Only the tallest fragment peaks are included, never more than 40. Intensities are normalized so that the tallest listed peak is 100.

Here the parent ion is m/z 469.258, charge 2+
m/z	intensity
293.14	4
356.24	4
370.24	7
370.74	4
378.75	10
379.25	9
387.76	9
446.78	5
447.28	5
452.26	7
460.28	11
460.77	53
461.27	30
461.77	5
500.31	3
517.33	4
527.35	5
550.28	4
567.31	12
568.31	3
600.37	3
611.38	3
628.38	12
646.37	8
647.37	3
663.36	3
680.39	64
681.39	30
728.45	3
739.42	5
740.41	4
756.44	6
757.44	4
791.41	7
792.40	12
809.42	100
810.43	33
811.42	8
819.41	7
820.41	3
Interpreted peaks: 293.14 = y2-NH3 | 378.75 = b6^2 | 460.28 = prec-H2O^2 | 527.35 = b4 | 550.28 = y4-NH3 | 567.31 = y4 | 568.31 = y4+i | 600.37 = a5 | 611.38 = b5-NH3 | 628.38 = b5 | 663.36 = y5-NH3 | 680.39 = y5 | 681.39 = y5+i | 728.45 = a6 | 739.42 = b6-NH3 | 756.44 = b6 | 791.41 = y6-H2O | 792.40 = y6-NH3 | 809.42 = y6 | 810.43 = y6+i
Hits:
1. KEIRTQY, 99%
PTMs: none; Chemical formula: C41H68N12O13; Share of listed intensity explained: 64%; Bond coverage: 6 of 6; From protein: Glial fibrillary acidic protein (GFAP, P14136); Protein positions: 236-242; Order not fixed by the main ion series: none

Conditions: Species sampled: Homo sapiens. Experimental condition: material: neural retina; clinical group: healthy (no visual impairment). Enzyme: chymotrypsin. Spectra were acquired on timsTOF Pro 2. Fragments were measured at unit resolution, so match them within 0.5 m/z.